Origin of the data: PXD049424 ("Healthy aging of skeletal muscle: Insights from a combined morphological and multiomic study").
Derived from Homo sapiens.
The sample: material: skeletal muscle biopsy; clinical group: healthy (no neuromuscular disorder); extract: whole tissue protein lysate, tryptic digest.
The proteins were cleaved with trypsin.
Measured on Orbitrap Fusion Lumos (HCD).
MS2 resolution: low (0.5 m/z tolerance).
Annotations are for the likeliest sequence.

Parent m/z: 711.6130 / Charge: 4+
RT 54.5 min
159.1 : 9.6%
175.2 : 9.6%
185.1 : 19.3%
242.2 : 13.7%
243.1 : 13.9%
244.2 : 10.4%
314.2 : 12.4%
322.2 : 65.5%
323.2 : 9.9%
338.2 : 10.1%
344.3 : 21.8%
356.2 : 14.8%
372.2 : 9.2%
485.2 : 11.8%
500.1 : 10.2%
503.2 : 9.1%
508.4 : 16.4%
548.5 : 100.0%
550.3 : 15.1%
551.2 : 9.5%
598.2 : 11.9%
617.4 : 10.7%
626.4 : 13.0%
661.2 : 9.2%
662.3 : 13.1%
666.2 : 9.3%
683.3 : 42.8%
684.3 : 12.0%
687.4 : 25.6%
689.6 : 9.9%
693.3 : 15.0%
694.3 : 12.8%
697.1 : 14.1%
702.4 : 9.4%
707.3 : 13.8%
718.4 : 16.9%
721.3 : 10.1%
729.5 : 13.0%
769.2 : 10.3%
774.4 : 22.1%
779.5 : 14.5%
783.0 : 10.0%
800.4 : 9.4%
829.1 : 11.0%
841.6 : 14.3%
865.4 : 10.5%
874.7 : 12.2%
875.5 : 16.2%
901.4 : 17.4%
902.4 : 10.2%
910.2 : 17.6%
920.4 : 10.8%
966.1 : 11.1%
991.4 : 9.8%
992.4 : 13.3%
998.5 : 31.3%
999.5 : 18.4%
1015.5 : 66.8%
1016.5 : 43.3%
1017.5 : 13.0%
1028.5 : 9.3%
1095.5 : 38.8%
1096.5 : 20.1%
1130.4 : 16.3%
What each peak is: y1 (175.2) | b2 (185.1) | b3-H2O (314.2) | y2 (322.2) | y5^2 (344.3) | y9^2 (548.5) | y4 (550.3) | y5 (687.4) | p-H2O^4 (707.3) | b12^2 (718.4) | b6 (721.3) | b13^2 (783.0) | y6 or b7-H2O (800.4) | y7 (901.4) | y7+i (902.4) | y8 (998.5) | y8+i (999.5) | b9-NH3 (1015.5) | b9-NH3+i (1016.5) | y9 (1095.5) | y9+i (1096.5)
Call: PSFC[Carbamidomethyl]TKPITC[Carbamidomethyl]KDELAPPTLHLDFR, very strong
Modified residues: carbamidomethylation on C4 and carbamidomethylation on C10; Theoretical neutral mass: 2842.4146 Da; Explained intensity: 51%; Bonds covered: 11 of 23; Order not shown by the fragments: P1-S2, F3-K6, P7-D12, L14-A15, T18-L19, L21-D22